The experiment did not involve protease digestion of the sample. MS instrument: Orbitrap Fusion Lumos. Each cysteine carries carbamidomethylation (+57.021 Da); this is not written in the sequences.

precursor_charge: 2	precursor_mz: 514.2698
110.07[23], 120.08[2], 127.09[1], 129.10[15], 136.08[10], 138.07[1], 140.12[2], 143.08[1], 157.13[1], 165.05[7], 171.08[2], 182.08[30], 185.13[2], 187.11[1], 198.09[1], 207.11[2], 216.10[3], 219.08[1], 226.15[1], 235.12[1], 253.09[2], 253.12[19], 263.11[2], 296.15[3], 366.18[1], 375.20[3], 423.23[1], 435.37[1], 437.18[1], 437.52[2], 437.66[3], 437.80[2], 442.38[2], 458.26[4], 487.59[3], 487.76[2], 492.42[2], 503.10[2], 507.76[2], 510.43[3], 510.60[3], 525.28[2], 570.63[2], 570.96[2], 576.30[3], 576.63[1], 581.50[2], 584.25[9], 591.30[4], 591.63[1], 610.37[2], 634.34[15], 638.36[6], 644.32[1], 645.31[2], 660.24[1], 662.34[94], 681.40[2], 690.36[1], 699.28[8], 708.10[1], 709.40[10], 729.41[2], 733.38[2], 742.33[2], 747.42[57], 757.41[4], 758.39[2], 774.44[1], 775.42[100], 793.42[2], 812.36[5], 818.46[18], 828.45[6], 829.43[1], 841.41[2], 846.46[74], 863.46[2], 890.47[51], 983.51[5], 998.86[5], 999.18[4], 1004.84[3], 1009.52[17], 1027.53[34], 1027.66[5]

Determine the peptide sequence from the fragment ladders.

Precursor m/z = 514.2698, charge = 2+, neutral mass = 1026.525 Da.

y-ion ladder, read starting at the C-terminus, from H2O plus a proton (19.018):
y1 182.08: +163.06 = Y
y2 253.12: +71.04 = A
y(n) 793.42: +540.30 = an unassigned stretch
y(n) 890.47: +97.05 = P
Between the last y ion and the whole peptide (MH+): 137.06 = H

b series, reading in from the N-terminus, initial value a proton (1.007):
b2 235.12: +234.11 = a gap consistent with A + Y, or F + S, or H + P
b(n) 591.30: +356.18 = an unassigned stretch
b(n) 662.34: +71.04 = A
b(n) 775.42: +113.08 = L/I
b(n) 846.46: +71.04 = A
Remainder from the last b ion to MH+ minus water: 163.06 = Y

Putting the steps together: HP{356.18}ALAY. This is not a full sequence. L stands for leucine or isoleucine, which have the same mass.

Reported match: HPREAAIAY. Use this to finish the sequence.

The gap of 356.18 is REA, calculated 356.181.
Peptide mass: 1026.525 Da (calculated).

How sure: 99%
Fragment ions: 182.08 = y1; 253.12 = y2; 793.42 = y7; 890.47 = y8; 235.12 = b2; 591.30 = b5; 296.15 = b5^2; 662.34 = b6; 775.42 = b7; 846.46 = b8; 644.32 = b6-H2O; 645.31 = b6-NH3; 757.41 = b7-H2O; 758.39 = b7-NH3; 828.45 = b8-H2O; 829.43 = b8-NH3; 634.34 = a6; 747.42 = a7; 818.46 = a8; 1027.53 = parent; 143.08 = int. AA; 157.13 = int. AI-CO; 185.13 = int. AI; 525.28 = int. PREAA; 638.36 = int. PREAAI; 110.07 = imm. H; 136.08 = imm. Y